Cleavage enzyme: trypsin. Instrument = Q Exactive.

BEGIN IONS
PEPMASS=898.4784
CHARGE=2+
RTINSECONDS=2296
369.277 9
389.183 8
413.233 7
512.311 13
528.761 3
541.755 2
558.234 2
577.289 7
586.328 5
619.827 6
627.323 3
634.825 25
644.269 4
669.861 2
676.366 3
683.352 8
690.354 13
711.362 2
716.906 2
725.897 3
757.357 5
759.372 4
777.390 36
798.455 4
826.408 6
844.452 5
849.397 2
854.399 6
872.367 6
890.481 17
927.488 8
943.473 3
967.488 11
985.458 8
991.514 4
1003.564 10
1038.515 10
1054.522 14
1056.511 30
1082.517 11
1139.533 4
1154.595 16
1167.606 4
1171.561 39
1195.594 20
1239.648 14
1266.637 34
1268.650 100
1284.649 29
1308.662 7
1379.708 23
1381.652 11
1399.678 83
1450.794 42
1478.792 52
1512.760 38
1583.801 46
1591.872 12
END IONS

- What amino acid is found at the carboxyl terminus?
  Asparagine, written N.

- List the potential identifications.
  VLAIDIDEERNPILAN[Deamidated] (firm, 99%)

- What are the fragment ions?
  1268.650 [b11] | 1399.678 [y12] | 1478.792 [b13] | 1583.801 [y14] | 1450.794 [a13] | 1171.561 [y10] | 1512.760 [y13] | 1266.637 [y11-H2O] | 1056.511 [y9] | 1284.649 [y11] | 634.825 [b11 2+] | 1154.595 [b10] | 512.311 [b5] | 1591.872 [b14] | 1381.652 [y12-H2O] | 1038.515 [y9-H2O] | 927.488 [y8] | 683.352 [b12 2+] | 577.289 [y10-H2O 2+] | 798.455 [y7] | 528.761 [y9 2+]

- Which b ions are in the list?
  b5, b10, b11, b12, b13 and b14.

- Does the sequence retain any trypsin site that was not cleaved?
  Yes, 1: after R10.